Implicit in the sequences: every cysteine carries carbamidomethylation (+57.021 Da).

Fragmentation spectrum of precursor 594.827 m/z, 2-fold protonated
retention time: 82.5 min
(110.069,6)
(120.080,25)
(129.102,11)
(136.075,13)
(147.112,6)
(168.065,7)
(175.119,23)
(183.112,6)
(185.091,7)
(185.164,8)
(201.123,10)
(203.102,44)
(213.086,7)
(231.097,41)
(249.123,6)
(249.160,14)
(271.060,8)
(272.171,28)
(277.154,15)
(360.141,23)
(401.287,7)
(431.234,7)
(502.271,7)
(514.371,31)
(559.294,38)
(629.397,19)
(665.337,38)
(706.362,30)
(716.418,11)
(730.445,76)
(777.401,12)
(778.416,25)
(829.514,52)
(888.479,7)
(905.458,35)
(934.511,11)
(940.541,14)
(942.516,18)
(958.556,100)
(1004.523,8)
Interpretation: TEEVTDLLLR (99%)
Elemental formula: C51H89N13O19; Monoisotopic mass: 1187.6398 Da; Bond coverage: 7 of 9; Measured neutral mass: 1187.639 Da; Order not shown by the fragments: T1-E2
Marked peaks:
(110.069,6) [unknown]
(120.080,25) [unknown]
(129.102,11) [unknown]
(136.075,13) [unknown]
(147.112,6) [unknown]
(168.065,7) [unknown]
(175.119,23) [y1]
(183.112,6) [int VT-H2O]
(185.091,7) [unknown]
(185.164,8) [unknown]
(201.123,10) [int VT]
(203.102,44) [a2]
(213.086,7) [b2-H2O]
(231.097,41) [b2]
(249.123,6) [unknown]
(249.160,14) [unknown]
(271.060,8) [unknown]
(272.171,28) [unknown]
(277.154,15) [unknown]
(360.141,23) [b3]
(401.287,7) [y3]
(431.234,7) [unknown]
(502.271,7) [unknown]
(514.371,31) [y4]
(559.294,38) [unknown]
(629.397,19) [y5]
(665.337,38) [unknown]
(706.362,30) [unknown]
(716.418,11) [unknown]
(730.445,76) [y6]
(777.401,12) [unknown]
(778.416,25) [unknown]
(829.514,52) [y7]
(888.479,7) [unknown]
(905.458,35) [unknown]
(934.511,11) [unknown]
(940.541,14) [y8-H2O]
(942.516,18) [unknown]
(958.556,100) [y8]
(1004.523,8) [unknown]
Likely also present: AHTLNQLVGAAFGAAGQR [z=3] - y4 431.234, y5 502.271, y6 559.294, b6 665.337, y7 706.362, y8 777.401, b7 778.416, y10 905.458, b9 934.511, y11 1004.523

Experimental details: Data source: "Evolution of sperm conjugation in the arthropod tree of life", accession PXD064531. Experimental condition: organism: Cuerna striata; material: spermatostyles (pooled from several males); extract: SDS-PAGE gel slice, in-gel tryptic digest; fraction: gel slice 2. The digest was prepared with trypsin. Recorded on Orbitrap Fusion Lumos.